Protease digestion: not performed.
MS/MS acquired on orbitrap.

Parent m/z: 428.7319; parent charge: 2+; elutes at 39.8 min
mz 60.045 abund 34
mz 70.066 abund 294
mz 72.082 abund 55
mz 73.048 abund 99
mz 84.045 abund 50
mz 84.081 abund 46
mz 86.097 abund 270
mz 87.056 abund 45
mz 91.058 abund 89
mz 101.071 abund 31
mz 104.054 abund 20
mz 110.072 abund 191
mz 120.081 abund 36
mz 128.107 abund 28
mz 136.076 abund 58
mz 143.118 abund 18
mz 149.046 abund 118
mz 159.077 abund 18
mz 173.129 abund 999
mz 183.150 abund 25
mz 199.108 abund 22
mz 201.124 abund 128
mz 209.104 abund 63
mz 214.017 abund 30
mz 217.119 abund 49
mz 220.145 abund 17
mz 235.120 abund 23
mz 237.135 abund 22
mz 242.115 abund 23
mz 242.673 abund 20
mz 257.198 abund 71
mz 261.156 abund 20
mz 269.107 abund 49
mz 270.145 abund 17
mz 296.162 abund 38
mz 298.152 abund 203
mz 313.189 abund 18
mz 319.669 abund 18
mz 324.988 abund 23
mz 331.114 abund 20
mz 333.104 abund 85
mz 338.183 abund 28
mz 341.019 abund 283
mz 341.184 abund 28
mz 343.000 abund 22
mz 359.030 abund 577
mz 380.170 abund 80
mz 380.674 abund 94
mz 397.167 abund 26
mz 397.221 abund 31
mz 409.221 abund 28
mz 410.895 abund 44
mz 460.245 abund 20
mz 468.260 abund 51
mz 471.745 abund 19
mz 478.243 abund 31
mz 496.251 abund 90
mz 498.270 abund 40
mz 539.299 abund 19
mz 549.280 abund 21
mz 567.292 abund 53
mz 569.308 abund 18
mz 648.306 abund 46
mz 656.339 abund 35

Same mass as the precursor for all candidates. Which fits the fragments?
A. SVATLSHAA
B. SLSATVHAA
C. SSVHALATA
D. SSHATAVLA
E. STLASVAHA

B
b and y ions matched to peaks: 2 for A, 7 for B, 0 for C, 0 for D and 3 for E.

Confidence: very likely
Peak identities: 60.045: a1, 72.082: Imm-V, 86.097: Imm-L/I, 110.072: Imm-H, 159.077: int SA, 173.129: a2, 201.124: b2, 209.104: int HA, 237.135: int VH, 270.145: b3-18, 298.152: y3, 319.669: y7-18^2+, 338.183: int TVH, 341.184: b4-18, 397.221: y4, 409.221: int ATVH, 460.245: b5, 498.270: y5, 569.308: y6, 656.339: y7